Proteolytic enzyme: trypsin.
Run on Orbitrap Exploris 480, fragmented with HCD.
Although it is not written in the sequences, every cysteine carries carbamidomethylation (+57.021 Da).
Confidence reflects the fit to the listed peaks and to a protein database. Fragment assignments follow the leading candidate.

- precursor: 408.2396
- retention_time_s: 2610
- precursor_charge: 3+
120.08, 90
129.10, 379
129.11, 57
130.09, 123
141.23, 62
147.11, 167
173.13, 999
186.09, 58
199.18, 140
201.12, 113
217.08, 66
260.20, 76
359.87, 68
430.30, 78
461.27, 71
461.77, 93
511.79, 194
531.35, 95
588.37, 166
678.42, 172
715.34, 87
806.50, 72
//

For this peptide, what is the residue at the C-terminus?
Lysine, i.e. K.

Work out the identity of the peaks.
173.13 [a2] | 129.10 [y1-H2O] | 511.79 [y9++] | 678.42 [y6] | 147.11 [y1] | 130.09 [y1-NH3] | 201.12 [b2] | 531.35 [y5] | 120.08 [imm. F] | 430.30 [y4] | 260.20 [y2] | 806.50 [y7] | 461.27 [y8++] | 217.08 [int TD]

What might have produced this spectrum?
SLTDKFTGLLK - near certain, 99%

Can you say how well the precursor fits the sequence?
The theoretical value, m/z 408.2396, yields a relative error of +0.1 ppm.